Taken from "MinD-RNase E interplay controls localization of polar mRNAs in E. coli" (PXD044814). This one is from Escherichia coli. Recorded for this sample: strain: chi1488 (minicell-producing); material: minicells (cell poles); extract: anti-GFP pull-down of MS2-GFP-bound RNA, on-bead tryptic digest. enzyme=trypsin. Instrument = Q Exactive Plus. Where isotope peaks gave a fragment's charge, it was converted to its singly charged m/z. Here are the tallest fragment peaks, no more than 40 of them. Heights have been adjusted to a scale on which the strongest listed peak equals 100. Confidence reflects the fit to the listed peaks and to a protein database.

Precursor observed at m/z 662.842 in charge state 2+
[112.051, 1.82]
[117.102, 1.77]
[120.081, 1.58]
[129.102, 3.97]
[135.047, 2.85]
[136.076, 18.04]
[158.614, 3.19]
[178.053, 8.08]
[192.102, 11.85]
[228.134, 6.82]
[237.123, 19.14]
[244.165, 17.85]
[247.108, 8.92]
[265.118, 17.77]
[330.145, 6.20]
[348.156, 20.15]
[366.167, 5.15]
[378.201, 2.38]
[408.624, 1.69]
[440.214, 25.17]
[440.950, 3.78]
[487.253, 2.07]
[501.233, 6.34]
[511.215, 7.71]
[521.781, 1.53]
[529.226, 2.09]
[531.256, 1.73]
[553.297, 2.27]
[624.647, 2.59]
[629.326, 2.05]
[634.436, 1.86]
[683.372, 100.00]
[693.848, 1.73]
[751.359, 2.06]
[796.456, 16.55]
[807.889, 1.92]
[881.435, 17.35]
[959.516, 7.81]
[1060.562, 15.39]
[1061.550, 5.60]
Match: YTTYIPVQDPK [99%]
Mods: none | Share of listed intensity explained: 79% | Backbone bonds with an ion: 6 of 10 | Protein: ATP-dependent zinc metalloprotease FtsH (ftsH, Q8X9L0) | Species: Escherichia coli | Observed mass: 1323.669 Da | Residues whose order the peaks leave open: Y1-T2, P6-V7, Q8-D9, P10-K11
Explained peaks: 244.165 y2, 487.253 y4, 683.372 y6, 796.456 y7, 959.516 y8, 1060.562 y9, 265.118 b2, 366.167 b3, 529.226 b4, 129.102 y1-H2O, 521.781 y9-H2O²⁺, 247.108 b2-H2O, 348.156 b3-H2O, 511.215 b4-H2O, 237.123 a2, 501.233 a4, 228.134 internal VQ, 378.201 internal TYI, 440.214 internal PVQD, 136.076 immonium Y